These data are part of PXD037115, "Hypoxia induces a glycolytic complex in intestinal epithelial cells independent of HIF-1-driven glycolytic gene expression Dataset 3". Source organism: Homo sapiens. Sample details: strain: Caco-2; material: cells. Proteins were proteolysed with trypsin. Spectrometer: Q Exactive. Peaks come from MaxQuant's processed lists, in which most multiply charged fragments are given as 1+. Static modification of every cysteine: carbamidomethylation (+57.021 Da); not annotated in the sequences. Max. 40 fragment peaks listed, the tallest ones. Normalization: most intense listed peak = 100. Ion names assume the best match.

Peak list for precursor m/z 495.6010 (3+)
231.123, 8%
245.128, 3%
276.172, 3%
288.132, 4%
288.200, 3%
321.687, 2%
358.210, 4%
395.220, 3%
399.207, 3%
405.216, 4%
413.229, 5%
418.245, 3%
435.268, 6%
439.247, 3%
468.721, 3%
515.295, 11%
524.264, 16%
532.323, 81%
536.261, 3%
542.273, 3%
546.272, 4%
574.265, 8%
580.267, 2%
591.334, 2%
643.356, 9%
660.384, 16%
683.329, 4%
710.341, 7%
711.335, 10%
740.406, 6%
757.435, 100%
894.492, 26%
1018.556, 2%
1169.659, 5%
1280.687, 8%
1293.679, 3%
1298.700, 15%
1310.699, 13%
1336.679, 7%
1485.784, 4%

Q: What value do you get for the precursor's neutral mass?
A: Using (m/z − 1.00728) × 3, the mass is 1483.781 Da.

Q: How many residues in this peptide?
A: Peptide length = 11 residues.

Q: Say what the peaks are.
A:
ion	m/z
y6	757.435
y4	532.323
y7	894.492
y5	660.384
y10	1298.700
y4-NH3	515.295
y5-NH3	643.356
y10-H2O	1280.687
b4-NH3	574.265
b5-H2O	710.341
y6-NH3	740.406
y3	435.268
int. FKH	413.229
y9	1169.659
a2	288.132
int. PFL	358.210
int. FK	276.172
b7-NH3++	468.721
y3-NH3	418.245
y2	288.200
int. EFKH	542.273
int. PF	245.128

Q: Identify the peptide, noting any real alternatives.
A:
1. WEFKHPQPFLR	0.99

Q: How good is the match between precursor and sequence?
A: Calculation gives m/z 495.5981, hence an error of +5.9 ppm.

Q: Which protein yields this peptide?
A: Bifunctional glutamate/proline--tRNA ligase (EPRS1, P07814), residues 1153 to 1163.